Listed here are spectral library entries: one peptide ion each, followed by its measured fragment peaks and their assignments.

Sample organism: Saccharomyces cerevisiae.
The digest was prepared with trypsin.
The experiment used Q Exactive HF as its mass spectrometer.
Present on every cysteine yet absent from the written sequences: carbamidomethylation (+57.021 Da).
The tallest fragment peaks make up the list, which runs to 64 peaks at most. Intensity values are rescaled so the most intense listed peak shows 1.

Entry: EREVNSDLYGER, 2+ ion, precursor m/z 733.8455
102.055 = 0.11 [a1]
110.072 = 0.21
113.071 = 0.09
120.081 = 0.08
129.102 = 0.97
136.076 = 0.32 [Y immonium]
147.113 = 0.30
158.092 = 0.25 [y1-NH3]
162.701 = 0.07
169.097 = 0.12
173.129 = 0.12
175.119 = 0.62 [y1]
201.123 = 0.61
209.092 = 0.09
212.102 = 0.10
215.139 = 0.27
218.150 = 0.23
226.117 = 0.07
227.103 = 0.07
230.151 = 0.34
243.134 = 0.31
251.113 = 0.36
254.149 = 0.07
258.144 = 0.09
260.197 = 0.22
269.124 = 0.29 [b2-NH3]
286.151 = 0.06 [b2]
287.142 = 0.09
289.187 = 0.35
316.166 = 0.33
319.197 = 0.09
326.145 = 0.08
332.164 = 0.52
341.145 = 0.11
344.155 = 0.09 [y3-NH3]
361.244 = 0.08
380.155 = 0.19
386.204 = 0.07
398.168 = 0.23 [b3-NH3]
402.271 = 0.12
415.235 = 0.09
440.212 = 0.10
445.248 = 0.10
486.269 = 0.07
498.272 = 0.11
507.219 = 0.07 [y4-NH3]
524.244 = 0.09 [y4]
533.312 = 0.06
637.329 = 0.89 [y5]
661.313 = 0.07
669.325 = 0.37 [y11²⁺]
701.321 = 0.10
724.841 = 0.26 [precursor-H2O²⁺]
752.358 = 0.06 [y6]
830.363 = 1.00 [b7]
839.385 = 0.19 [y7]
936.403 = 0.06 [y8-NH3]
943.450 = 0.11 [b8]
953.427 = 0.31 [y8]
1052.501 = 0.10 [y9]
1143.898 = 0.07
1163.531 = 0.10 [b10]
1181.538 = 0.22 [y10]
1292.579 = 0.09 [b11]
Confidence: 99%

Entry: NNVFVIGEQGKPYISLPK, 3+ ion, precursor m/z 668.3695
142.061 = 0.09
147.113 = 0.18 [y1]
159.077 = 0.06 [int GE-CO]
167.045 = 0.22
170.056 = 0.08
173.129 = 0.05
184.072 = 0.52
187.071 = 0.12 [int GE]
195.040 = 0.30
201.098 = 0.13 [a2]
211.082 = 0.08 [b2-H2O]
212.066 = 0.59 [b2-NH3]
219.149 = 0.57 [int VF-CO]
223.119 = 0.05
224.103 = 0.06
226.155 = 0.26 [y2-H2O]
229.093 = 1.00 [b2]
233.129 = 0.18 [int PY-CO]
240.098 = 0.05
244.165 = 0.98 [y2]
247.144 = 0.45 [int VF]
261.123 = 0.28 [int PY]
265.130 = 0.05
266.113 = 0.16
269.125 = 0.07
280.165 = 0.07
283.140 = 0.17
286.140 = 0.06
293.125 = 0.08
294.108 = 0.13
297.155 = 0.08
300.155 = 0.06 [int IGE]
310.151 = 0.05 [b3-H2O]
311.135 = 0.23 [b3-NH3]
314.183 = 0.07 [int QGK]
315.130 = 0.10 [int GEQ]
328.161 = 0.39 [b3]
346.211 = 0.11 [int VFV]
357.249 = 0.07 [y3]
372.151 = 0.06 [int GEQG]
374.207 = 0.14 [int PYI]
413.181 = 0.06
428.214 = 0.06 [int IGEQ]
430.208 = 0.12
443.228 = 0.23
458.203 = 0.04 [b4-NH3]
461.240 = 0.15 [int PYIS]
500.247 = 0.04
546.329 = 0.05
556.313 = 0.15
574.326 = 0.08 [int PYISL]
613.330 = 0.09
658.866 = 0.07 [y12²⁺]
702.417 = 0.05 [y6-H2O]
715.405 = 0.05 [y13²⁺]
759.437 = 0.07
817.482 = 0.36 [y7]
873.445 = 0.07 [b8]
960.475 = 0.06
1002.598 = 0.14 [y9]
1055.553 = 0.05
1073.562 = 0.12
1130.655 = 0.05 [y10]
1316.720 = 0.12 [y12]
Confidence: 99%